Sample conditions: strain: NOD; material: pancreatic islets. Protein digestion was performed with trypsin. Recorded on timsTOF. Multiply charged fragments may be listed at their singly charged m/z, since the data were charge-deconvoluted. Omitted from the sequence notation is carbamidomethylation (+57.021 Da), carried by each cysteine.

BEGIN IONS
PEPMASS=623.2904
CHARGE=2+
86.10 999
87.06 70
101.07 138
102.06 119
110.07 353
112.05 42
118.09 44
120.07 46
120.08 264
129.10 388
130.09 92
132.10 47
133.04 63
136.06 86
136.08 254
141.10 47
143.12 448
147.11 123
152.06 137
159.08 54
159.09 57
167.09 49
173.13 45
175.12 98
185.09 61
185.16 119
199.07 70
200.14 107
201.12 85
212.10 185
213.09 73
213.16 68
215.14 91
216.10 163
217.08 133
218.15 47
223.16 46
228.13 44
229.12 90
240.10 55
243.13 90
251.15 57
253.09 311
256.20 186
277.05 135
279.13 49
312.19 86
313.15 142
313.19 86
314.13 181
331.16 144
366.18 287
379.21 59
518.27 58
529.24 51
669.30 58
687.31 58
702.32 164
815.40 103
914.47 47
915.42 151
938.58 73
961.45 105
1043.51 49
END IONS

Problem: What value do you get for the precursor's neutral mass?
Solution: Subtract 1.00728 from the m/z and multiply the result by 2: 1244.566 Da.

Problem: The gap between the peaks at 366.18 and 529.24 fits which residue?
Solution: The gap comes to 163.06. The residue that fits is tyrosine (Y), residue mass 163.06.

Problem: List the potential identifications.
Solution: DHLYGTLDPNT (99%)

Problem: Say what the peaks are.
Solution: 86.10 = Imm-L/I, 110.07 = Imm-H, 253.09 = b2, 366.18 = b3, 136.08 = Imm-Y, 212.10 = int(PN), 314.13 = y3-NH3, 216.10 = y2-H2O, 915.42 = b8, 331.16 = y3, 313.15 = y3-H2O, 217.08 = y2-NH3, 102.06 = y1-H2O, 215.14 = int(TL), 229.12 = int(LD), 201.12 = int(LD-CO), 213.09 = int(DP), 87.06 = Imm-N, 185.09 = int(DP-CO), 669.30 = b6-H2O, 687.31 = b6, 251.15 = int(HL), 159.08 = int(GT), 529.24 = b4, 120.07 = y1, 223.16 = int(HL-CO)

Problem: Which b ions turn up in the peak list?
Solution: b2, b3, b4, b6 and b8.